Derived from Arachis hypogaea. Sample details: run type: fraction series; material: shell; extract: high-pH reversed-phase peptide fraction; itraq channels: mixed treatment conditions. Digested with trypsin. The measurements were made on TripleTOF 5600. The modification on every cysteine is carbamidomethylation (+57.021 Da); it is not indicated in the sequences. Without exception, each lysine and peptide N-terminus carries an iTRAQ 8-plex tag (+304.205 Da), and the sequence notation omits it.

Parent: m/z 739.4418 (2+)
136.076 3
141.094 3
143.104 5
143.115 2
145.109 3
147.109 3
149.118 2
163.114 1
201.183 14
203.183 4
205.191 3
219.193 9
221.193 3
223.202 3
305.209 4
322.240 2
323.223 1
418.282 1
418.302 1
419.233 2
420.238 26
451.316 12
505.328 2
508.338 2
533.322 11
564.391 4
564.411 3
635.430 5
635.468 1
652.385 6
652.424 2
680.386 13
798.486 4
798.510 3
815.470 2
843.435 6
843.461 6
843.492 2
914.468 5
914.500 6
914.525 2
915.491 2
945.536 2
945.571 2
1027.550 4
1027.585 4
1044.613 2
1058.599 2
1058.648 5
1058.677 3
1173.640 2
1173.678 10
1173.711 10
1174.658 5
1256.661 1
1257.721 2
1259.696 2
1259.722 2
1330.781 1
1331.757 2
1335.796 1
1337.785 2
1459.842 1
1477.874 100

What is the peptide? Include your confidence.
{"DLFYALK": "high"}

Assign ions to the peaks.
  136.076 imm. Y
  420.238 b1
  451.316 y1
  505.328 a2
  533.322 b2
  564.411 y2
  635.430 y3
  652.385 a3
  680.386 b3
  798.510 y4
  843.461 b4
  914.500 b5
  945.571 y5
  1027.585 b6
  1058.648 y6

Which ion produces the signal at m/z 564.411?
m/z 564.411 is y2: the last 2 residues (LK), charge 1+.

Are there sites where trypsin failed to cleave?
Zero missed sites.